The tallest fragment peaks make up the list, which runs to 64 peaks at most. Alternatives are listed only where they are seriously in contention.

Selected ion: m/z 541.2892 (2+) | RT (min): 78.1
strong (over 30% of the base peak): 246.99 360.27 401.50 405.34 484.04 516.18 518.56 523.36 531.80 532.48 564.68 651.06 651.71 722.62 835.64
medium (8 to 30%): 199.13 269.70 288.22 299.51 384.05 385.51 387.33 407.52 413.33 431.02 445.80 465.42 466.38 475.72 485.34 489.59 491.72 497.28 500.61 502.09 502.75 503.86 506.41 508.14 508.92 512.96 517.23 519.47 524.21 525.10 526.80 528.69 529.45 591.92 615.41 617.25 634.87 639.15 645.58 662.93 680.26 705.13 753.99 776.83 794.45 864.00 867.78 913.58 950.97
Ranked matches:
1) MDLASYLLR (confidence 99%)
PTMs: none | Mass error: +0.1 ppm | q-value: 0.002 | Protein: Pleckstrin homology domain-containing family G member 4B (PLEKHG4B, Q96PX9) | Residues whose order the peaks leave open: M1-D2, L8-R9
Labelled peaks: 288.22 = y2 | 360.27 = b3 | 401.50 = y3 | 413.33 = b4-H2O | 518.56 = b5 | 519.47 = b5 iso1 | 532.48 = parent-H2O²⁺ | 564.68 = y4 | 651.71 = y5 | 722.62 = y6 | 794.45 = b7 | 835.64 = y7

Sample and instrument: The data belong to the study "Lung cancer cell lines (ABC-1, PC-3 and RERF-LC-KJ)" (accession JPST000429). The biological source of the sample is Homo sapiens. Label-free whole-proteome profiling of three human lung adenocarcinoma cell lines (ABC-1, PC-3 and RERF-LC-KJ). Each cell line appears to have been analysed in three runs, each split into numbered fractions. Sample conditions: strain: PC-3; material: cells; health: lung adenocarcinoma. Digested with trypsin. Acquisition: CID on LTQ Orbitrap. MS2 resolution: low (0.5 m/z tolerance).